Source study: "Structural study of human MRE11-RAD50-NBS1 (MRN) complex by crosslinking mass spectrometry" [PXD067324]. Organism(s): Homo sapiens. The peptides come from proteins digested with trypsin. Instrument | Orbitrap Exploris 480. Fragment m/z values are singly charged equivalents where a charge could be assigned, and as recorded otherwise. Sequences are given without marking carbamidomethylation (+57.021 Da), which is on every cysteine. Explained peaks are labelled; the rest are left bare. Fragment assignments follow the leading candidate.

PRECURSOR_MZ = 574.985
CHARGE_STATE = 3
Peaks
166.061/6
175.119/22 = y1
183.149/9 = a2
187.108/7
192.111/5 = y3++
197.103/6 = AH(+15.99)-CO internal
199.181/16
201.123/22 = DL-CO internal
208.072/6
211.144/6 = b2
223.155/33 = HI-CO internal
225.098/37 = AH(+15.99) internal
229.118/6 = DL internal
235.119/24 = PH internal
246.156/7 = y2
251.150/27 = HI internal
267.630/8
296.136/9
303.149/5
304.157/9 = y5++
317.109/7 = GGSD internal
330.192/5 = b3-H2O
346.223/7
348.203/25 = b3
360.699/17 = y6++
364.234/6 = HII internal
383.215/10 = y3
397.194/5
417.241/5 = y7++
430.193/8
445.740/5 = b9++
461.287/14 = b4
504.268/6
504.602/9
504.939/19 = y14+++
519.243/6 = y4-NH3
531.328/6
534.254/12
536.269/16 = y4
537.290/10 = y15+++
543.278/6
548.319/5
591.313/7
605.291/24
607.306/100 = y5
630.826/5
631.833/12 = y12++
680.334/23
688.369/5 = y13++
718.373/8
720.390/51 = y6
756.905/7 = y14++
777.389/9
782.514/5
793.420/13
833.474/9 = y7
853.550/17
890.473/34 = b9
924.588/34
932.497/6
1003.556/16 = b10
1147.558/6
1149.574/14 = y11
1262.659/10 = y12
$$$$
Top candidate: LPHIIGGSDLIAH(+15.99)HAR
Posterior probability: 85%
Other candidates: something else, 15%
Modified residues: oxidation on H13; Calculated mass: 1721.9325 Da; Intensity explained: 69%; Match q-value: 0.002; Organism: Homo sapiens; Neutral mass: 1721.933 Da; Residues whose order the peaks leave open: G6-D9